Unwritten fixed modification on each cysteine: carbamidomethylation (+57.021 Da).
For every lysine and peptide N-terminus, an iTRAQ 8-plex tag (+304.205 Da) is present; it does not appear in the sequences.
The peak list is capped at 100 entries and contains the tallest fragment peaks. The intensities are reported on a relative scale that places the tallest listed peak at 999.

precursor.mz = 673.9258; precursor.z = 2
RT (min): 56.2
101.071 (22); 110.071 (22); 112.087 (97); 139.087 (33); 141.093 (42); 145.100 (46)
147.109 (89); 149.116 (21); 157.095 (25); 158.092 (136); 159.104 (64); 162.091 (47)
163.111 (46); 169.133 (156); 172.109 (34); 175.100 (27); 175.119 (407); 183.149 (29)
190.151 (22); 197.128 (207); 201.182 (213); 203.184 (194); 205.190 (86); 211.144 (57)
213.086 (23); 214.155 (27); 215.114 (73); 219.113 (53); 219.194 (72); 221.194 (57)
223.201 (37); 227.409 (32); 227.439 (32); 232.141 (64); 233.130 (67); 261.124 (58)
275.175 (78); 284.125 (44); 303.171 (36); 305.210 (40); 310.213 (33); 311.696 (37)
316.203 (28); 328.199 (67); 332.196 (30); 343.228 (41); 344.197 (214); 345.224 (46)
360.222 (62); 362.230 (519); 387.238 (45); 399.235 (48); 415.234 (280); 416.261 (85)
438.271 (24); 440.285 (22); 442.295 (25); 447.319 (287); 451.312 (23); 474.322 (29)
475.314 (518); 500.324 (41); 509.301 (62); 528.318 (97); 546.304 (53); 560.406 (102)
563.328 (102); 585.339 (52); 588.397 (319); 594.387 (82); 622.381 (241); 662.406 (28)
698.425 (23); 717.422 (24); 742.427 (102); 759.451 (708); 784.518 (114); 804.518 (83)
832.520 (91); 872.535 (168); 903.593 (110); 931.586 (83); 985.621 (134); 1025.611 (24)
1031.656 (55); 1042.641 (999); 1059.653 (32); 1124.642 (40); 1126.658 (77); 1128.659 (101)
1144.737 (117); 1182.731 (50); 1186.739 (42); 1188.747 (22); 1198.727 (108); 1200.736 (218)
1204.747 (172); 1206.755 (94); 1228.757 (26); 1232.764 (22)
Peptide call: GLIPVFALGR - 99%
Mods: only the fixed ones
Molecular formula: C57[13C]7H107N16[15N]O14
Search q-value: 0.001
From protein: Cleavage and polyadenylation specificity factor subunit 3 (CPSF3, A0A452EJ68)
Protein positions: 236-245
Organism: Capra hircus
Order taken from the database: none
What each peak is: imm R-NH3 112.09, y1-NH3 158.09, int. PV-CO 169.13, y1 175.12, int. IP-CO 183.15, int. PV 197.13, int. IP 211.14, y2-NH3 215.11, int. FA 219.11, y2 232.14, cleaved tag 305.21, int. IPV 310.21, y3-NH3 328.20, int. FAL 332.20, int. PVF 344.20, y3 345.22, b1 362.23, y4-NH3 399.24, int. PVFA 415.23, y4 416.26, a2 447.32, b2 475.31, int. PVFAL 528.32, y5-NH3 546.30, a3 560.41, y5 563.33, int. PVFALG 585.34, b3 588.40, y6 662.41, y7-NH3 742.43, y7 759.45, b5 784.52, y8 872.54, a6 903.59, b6 931.59, y9 985.62

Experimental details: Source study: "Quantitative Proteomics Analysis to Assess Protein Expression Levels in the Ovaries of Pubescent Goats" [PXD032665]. The sample originates from Capra hircus. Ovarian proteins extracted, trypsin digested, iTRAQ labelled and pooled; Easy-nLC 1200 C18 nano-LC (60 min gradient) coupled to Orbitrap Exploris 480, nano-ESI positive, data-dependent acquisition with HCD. Sample conditions: strain: Anhui white goat; material: ovary; itraq mix: prepubertal and pubertal ovaries. The protease here was trypsin.